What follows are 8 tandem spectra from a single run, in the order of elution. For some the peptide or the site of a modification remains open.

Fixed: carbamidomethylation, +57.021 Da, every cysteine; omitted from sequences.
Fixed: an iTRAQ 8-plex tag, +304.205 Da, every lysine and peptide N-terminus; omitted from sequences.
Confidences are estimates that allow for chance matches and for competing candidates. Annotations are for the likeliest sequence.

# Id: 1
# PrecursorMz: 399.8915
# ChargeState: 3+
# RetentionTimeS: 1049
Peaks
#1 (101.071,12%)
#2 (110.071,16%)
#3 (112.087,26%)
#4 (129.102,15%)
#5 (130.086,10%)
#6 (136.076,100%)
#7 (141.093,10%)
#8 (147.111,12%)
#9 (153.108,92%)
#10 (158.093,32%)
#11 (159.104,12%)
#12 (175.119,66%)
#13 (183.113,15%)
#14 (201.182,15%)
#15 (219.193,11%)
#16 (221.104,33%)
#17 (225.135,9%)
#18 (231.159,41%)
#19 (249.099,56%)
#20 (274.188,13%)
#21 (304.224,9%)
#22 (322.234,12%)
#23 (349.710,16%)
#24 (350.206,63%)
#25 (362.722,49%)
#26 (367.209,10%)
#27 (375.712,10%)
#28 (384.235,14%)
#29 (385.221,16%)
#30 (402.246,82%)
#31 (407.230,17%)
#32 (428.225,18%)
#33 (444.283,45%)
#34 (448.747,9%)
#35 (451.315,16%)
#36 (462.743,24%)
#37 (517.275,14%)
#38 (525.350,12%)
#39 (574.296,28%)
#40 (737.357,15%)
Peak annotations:
  175.12 y1 +R
  274.19 y2 +V
  402.25 y3 +Q
  517.28 y4 +N[Deamidated]
  574.30 y5 +G
  737.36 y6 +Y
  231.16 b1++ +R
  462.74 b5++
  158.09 y1-NH3
  384.24 y3-H2O
  385.22 y3-NH3
  101.07 imm(Q)
  112.09 imm(R-NH3)
  136.08 imm(Y)
Match: RYGN[Deamidated]QVR
ID confidence: 99%
Monoisotopic mass: 1196.6569 Da
Stretches of unproven order: none

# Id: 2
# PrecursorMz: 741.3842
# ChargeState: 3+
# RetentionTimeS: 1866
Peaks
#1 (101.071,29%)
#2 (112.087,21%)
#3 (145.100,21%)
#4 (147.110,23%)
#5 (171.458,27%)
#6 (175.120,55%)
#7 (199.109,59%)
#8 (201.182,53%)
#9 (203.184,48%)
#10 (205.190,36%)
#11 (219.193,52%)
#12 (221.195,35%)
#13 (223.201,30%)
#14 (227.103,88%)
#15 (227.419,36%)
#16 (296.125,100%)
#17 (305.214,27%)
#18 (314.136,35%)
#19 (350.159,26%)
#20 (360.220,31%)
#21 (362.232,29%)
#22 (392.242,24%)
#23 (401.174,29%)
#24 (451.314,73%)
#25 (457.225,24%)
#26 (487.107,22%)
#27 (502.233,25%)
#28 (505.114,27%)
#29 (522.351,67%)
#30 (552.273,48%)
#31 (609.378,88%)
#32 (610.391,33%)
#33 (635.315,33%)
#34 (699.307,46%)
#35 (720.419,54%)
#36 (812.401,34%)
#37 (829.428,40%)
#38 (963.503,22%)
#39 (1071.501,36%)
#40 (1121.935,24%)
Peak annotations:
  451.31 y1 +K
  522.35 y2 +A
  609.38 y3 +S
  392.24 b1 +S
  552.27 b2 +C
  699.31 b3 +M[Oxidation]
  1071.50 b7
  720.42 y4-NH3
  360.22 y4-H2O++
  101.07 imm(Q)
Match: SCM[Oxidation]LTGTPESVQSAK picked at isotope +2
ID confidence: 98%
Monoisotopic mass: 2219.1387 Da
Stretches of unproven order: L4-T7, P8-Q12

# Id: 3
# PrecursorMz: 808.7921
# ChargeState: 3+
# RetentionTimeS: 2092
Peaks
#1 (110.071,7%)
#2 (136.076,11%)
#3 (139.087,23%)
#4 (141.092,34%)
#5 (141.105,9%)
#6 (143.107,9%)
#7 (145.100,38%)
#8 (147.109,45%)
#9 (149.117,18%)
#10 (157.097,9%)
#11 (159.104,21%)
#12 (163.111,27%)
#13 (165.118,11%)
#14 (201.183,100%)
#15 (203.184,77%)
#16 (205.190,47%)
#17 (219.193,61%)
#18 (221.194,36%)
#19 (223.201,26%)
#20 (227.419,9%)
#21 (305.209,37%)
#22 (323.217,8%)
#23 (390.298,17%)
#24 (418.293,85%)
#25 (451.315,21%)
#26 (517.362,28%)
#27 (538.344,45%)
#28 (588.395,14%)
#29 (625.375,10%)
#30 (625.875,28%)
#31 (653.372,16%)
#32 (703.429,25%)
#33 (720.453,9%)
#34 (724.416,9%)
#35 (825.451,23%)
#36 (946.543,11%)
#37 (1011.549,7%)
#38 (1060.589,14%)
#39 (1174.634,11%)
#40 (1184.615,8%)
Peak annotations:
  451.32 y1 +K
  538.34 y2 +S
  653.37 y3 +N[Deamidated]
  724.42 y4 +A
  825.45 y5 +T
  1011.55 y7 +SV
  1174.63 y8 +Y
  418.29 b1 +I
  517.36 b2 +V
  588.40 b3 +A
  703.43 b4 +D
  625.88 b6++ +KD
  390.30 a1
  136.08 imm(Y)
  305.21 whole tag
Match: IVADKDYSVTAN[Deamidated]SK
ID confidence: 99%
Monoisotopic mass: 2423.3676 Da
Stretches of unproven order: K5-D6, S8-V9

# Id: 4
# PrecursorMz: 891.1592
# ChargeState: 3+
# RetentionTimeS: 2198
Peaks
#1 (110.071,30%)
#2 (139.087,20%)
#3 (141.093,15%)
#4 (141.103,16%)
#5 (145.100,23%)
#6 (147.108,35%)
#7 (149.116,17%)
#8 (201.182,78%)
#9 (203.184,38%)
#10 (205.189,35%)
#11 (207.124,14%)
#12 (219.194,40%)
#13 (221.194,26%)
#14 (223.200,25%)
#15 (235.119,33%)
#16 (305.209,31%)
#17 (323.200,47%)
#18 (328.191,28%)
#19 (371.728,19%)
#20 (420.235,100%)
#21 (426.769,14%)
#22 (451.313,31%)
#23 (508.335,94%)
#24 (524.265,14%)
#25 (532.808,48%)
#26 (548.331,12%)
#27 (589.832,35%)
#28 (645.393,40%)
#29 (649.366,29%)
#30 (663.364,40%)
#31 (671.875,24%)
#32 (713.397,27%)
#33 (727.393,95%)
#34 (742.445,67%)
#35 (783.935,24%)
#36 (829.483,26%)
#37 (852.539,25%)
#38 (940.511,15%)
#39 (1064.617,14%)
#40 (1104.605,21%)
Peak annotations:
  451.31 y1 +K
  508.34 y2 +G
  645.39 y3 +H
  323.20 y3++
  742.45 y4 +P
  371.73 y4++
  829.48 y5 +S
  1104.61 y7 +FQ
  420.24 b1 +D
  852.54 b2 +K
  426.77 b2++
  1064.62 b4 +PD
  532.81 b4++
  589.83 b5++ +N
  663.36 b6++ +F
  727.39 b7++ +Q
  783.94 b8++ +L
  940.51 y6-NH3
  207.12 internal PH-CO
  235.12 internal PH
  110.07 imm(H)
  305.21 whole tag
Match: DKPDNFQLFQSPHGK picked at isotope +1
ID confidence: 99%
Monoisotopic mass: 2669.4694 Da
Stretches of unproven order: P3-D4, F9-Q10

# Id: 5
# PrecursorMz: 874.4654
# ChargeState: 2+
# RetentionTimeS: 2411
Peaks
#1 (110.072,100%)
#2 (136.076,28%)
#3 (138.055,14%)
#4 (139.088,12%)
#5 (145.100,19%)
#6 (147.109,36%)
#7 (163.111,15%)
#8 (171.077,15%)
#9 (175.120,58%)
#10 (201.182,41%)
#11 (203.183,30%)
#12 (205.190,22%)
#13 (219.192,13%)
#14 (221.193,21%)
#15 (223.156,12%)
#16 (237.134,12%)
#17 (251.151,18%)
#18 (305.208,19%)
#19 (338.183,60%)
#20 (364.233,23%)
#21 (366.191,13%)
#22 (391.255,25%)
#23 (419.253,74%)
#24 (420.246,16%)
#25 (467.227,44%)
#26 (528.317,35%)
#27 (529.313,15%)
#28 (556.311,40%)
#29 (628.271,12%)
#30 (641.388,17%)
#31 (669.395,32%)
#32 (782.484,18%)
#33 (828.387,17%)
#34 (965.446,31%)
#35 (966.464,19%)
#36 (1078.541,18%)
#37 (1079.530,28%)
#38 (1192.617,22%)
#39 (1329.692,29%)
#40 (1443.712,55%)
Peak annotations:
  175.12 y1 +R
  338.18 y2 +Y
  467.23 y3 +E
  828.39 y6 +VFD
  965.45 y7 +H
  1078.54 y8 +L
  419.25 b1 +N
  556.31 b2 +H
  669.40 b3 +L
  782.48 b4 +L
  391.26 a1
  528.32 a2
  223.16 internal HL-CO
  237.13 internal HV
  251.15 internal HL
  364.23 internal HLL
  110.07 imm(H)
  136.08 imm(Y)
Match: NHLLHVFDEYR picked at isotope +1
ID confidence: 99%
Monoisotopic mass: 1745.9156 Da
Stretches of unproven order: V6-D8

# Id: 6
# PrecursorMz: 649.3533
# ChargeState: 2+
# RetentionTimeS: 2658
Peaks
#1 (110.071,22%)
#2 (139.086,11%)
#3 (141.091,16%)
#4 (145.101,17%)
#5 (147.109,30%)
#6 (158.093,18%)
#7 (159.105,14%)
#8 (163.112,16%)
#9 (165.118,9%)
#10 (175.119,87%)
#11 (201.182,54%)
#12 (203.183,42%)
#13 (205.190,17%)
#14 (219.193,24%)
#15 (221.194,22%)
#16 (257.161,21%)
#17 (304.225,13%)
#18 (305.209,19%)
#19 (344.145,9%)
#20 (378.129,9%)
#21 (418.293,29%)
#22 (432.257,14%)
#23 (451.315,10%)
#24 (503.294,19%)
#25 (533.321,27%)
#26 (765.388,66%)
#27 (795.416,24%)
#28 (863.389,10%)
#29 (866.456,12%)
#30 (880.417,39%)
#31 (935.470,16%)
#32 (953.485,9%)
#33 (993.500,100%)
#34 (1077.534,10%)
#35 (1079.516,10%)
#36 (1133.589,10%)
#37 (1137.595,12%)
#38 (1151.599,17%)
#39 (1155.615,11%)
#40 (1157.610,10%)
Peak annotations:
  175.12 y1 +R
  432.26 y4 +SAV
  503.29 y5 +A
  765.39 y7 +DF
  880.42 y8 +N[Deamidated]
  418.29 b1 +L
  533.32 b2 +N[Deamidated]
  795.42 b4 +DF
  866.46 b5 +A
  953.49 b6 +S
  158.09 y1-NH3
  257.16 y2-NH3
  863.39 y8-NH3
  935.47 b6-H2O
  378.13 internal N[Deamidated]DF
Match: LN[Deamidated]DFASAVR
ID confidence: 98%
Monoisotopic mass: 1296.6981 Da
Stretches of unproven order: D3-F4, A7-V8

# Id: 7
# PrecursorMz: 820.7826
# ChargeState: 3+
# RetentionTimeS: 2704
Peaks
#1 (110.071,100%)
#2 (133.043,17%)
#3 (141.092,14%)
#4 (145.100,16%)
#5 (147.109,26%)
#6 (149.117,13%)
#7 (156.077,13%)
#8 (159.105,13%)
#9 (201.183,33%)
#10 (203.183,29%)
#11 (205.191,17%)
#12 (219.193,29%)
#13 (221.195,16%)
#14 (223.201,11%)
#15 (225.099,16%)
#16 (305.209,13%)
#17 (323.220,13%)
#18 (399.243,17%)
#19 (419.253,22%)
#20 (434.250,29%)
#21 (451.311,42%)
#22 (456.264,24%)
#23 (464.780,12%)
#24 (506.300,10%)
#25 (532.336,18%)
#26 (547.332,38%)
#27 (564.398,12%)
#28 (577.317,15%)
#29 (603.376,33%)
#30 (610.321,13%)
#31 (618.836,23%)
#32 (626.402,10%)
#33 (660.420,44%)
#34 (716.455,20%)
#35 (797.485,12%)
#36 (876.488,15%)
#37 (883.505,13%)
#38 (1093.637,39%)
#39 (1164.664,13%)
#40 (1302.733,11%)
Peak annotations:
  626.40 y6
  883.51 y8 +QE
  1093.64 y10 +PL
  547.33 y10++
  1164.66 y11 +A
  419.25 b1 +N
  532.34 b2 +L
  603.38 b3 +A
  716.46 b4 +L
  876.49 b5 +C
  610.32 internal PLQEAA
  110.07 imm(H)
  133.04 imm(C(cam))
Match: NLALCPANHAPLQEAAVIPR picked at isotope +1
ID confidence: 45%
Next best: NLALCPAN[Deamidated]HAPLQEAAVIPR 40%

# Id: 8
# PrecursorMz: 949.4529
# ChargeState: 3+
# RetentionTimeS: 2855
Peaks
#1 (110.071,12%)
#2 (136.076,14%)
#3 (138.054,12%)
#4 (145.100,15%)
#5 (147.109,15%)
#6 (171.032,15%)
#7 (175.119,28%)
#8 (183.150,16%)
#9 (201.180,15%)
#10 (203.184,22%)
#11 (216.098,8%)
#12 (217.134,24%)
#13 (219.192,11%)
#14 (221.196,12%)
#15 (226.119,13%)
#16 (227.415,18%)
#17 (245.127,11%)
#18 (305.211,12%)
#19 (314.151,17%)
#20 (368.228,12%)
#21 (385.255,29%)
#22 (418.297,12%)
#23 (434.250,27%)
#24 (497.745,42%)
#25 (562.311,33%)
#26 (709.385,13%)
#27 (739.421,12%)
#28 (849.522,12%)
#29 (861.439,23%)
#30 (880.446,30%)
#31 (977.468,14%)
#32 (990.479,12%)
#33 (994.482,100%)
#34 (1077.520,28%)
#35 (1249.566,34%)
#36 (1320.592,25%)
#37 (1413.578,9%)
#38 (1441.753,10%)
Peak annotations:
  175.12 y1 +R
  385.26 y3 +PL
  861.44 y8
  990.48 y9 +E
  1077.52 y10 +S
  1249.57 y12 +GN[Deamidated]
  1320.59 y13 +A
  434.25 b1 +E
  562.31 b2 +Q
  709.39 b3 +F
  880.45 b5 +GN
  994.48 b6 +N
  368.23 y3-NH3
  977.47 b6-NH3
  216.10 internal SQ
  217.13 internal PF-CO
  226.12 internal QP
  245.13 internal PF
  305.21 whole tag
Match: EQFGNNPFSSLAGN[Deamidated]SESSSSQPLR picked at isotope +1
ID confidence: 90%
Monoisotopic mass: 2844.3469 Da
Source protein: Ubiquilin-4 (UBQLN4, A0A452EPG3)
Stretches of unproven order: G4-N5, P7-L11, G13-N14, S17-Q21, P22-L23

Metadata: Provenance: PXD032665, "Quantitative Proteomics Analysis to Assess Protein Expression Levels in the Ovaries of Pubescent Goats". Source species: Capra hircus. Ovarian proteins extracted, trypsin digested, iTRAQ labelled and pooled; Easy-nLC 1200 C18 nano-LC (60 min gradient) coupled to Orbitrap Exploris 480, nano-ESI positive, data-dependent acquisition with HCD. Experimental condition: strain: Anhui white goat; material: ovary; itraq mix: prepubertal and pubertal ovaries. Protease: trypsin.